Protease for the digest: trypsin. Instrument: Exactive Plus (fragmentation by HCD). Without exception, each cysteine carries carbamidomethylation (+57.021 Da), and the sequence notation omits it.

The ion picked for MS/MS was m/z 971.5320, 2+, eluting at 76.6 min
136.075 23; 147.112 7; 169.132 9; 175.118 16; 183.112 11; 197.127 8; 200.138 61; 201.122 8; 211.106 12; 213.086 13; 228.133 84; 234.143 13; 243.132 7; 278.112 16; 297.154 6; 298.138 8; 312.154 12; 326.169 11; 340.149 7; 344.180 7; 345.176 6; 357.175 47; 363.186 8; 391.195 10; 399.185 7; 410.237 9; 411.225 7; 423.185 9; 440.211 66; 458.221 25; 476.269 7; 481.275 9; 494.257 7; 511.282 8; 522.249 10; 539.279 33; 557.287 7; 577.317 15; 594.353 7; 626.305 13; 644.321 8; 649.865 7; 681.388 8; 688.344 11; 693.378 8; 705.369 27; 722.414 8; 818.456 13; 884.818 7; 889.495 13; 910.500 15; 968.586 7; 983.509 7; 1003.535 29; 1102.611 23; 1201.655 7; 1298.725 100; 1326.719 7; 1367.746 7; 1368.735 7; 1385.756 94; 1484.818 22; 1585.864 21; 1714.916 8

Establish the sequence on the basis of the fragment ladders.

Precursor m/z 971.5320 at 2+ works out to 1941.049 Da neutral mass.

y ions read from the C-terminal end; the starting point is water plus a proton (19.018):
y1 147.112: +128.094 = K
y2 234.143: +87.031 = S
y3 363.186: +129.043 = E
y4 476.269: +113.083 = L/I
y5 577.317: +101.048 = T
y6 705.369: +128.052 = Q
y7 818.456: +113.087 = L/I
y8 889.495: +71.039 = A
y9 1003.535: +114.040 = N
y10 1102.611: +99.076 = V
y12 1298.725: +196.114 = possibly P + V (order not shown)
y13 1385.756: +87.031 = S
y14 1484.818: +99.062 = V
y15 1585.864: +101.046 = T
y16 1714.916: +129.052 = E
Step from the final y ion to the whole peptide (MH+): 227.14 = possibly A + R, or L/I + N, or Q + V (order not shown)

The b series is read from the N-terminus and starts from a proton (1.007):
b2 228.133: +227.126 = possibly A + R, or L/I + N, or Q + V (order not shown)
b3 357.175: +129.042 = E
b4 458.221: +101.046 = T
b5 557.287: +99.066 = V
b6 644.321: +87.034 = S

Combined: <227.126>ETVS<196.114>VNALQTLESK. These steps give only the mass of each gap. Any L could be I.

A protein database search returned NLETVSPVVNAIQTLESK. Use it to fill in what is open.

NL accounts for the 227.126 gap (calc. 227.127).
PV accounts for the 196.114 gap (calc. 196.121).
Its calculated mass is 1941.042 Da, and the precursor gives 1941.049.

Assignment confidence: 0.99
Matched peaks: 147.112 -> y1 | 234.143 -> y2 | 363.186 -> y3 | 476.269 -> y4 | 577.317 -> y5 | 705.369 -> y6 | 818.456 -> y7 | 889.495 -> y8 | 1003.535 -> y9 | 1102.611 -> y10 | 1298.725 -> y12 | 649.865 -> y12^2+ | 1385.756 -> y13 | 693.378 -> y13^2+ | 1484.818 -> y14 | 1585.864 -> y15 | 1714.916 -> y16 | 228.133 -> b2 | 357.175 -> b3 | 458.221 -> b4 | 557.287 -> b5 | 644.321 -> b6 | 345.176 -> y3-H2O | 688.344 -> y6-NH3 | 1367.746 -> y13-H2O | 1368.735 -> y13-NH3 | 211.106 -> b2-NH3 | 340.149 -> b3-NH3 | 440.211 -> b4-H2O | 539.279 -> b5-H2O | 626.305 -> b6-H2O | 200.138 -> a2 | 169.132 -> internal PV-CO | 183.112 -> internal TV-H2O | 197.127 -> internal PV | 201.122 -> internal TV | 243.132 -> internal LE | 326.169 -> internal LET-H2O | 344.180 -> internal LET | 410.237 -> internal PVVN | 481.275 -> internal PVVNA | 594.353 -> internal PVVNAI